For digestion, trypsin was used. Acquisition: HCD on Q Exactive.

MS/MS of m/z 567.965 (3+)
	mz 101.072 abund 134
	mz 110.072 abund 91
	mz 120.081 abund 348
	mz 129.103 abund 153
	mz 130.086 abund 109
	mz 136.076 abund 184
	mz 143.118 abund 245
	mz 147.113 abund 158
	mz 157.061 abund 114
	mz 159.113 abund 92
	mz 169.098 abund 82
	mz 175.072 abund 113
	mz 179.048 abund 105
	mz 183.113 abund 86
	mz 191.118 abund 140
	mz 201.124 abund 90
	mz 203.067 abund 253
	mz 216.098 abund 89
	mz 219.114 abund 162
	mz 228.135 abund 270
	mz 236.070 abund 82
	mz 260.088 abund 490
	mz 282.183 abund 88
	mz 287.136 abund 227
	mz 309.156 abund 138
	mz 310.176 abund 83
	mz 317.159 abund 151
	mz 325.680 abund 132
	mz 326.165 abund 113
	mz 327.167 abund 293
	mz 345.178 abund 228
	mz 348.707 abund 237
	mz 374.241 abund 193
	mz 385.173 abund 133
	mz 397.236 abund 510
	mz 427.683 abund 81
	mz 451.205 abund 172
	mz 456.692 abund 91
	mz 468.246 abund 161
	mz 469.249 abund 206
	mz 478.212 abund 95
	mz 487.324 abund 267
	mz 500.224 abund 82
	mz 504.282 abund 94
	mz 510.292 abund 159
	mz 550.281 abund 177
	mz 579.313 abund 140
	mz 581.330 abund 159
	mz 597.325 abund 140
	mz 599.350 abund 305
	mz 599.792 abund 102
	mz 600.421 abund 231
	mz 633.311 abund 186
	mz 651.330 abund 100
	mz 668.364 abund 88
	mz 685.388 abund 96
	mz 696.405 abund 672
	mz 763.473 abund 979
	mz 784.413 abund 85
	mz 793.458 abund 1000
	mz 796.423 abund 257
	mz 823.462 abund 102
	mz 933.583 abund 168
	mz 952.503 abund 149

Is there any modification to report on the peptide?
No modifications to list.

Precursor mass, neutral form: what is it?
(m/z − 1.00728) × 3 = 1700.873 Da.

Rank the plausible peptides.
HAQNVTVEEIISAYK, probability 0.99

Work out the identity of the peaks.
633.311 → b6-H2O
136.076 → Imm-Y
550.281 → b5
451.205 → b4
468.246 → y4
581.330 → y5
147.113 → y1
129.103 → y1-H2O
317.159 → b6-H2O^2
952.503 → y8
101.072 → Imm-Q
326.165 → b6^2
130.086 → y1-NH3
823.462 → y7
651.330 → b6
110.072 → Imm-H
310.176 → y2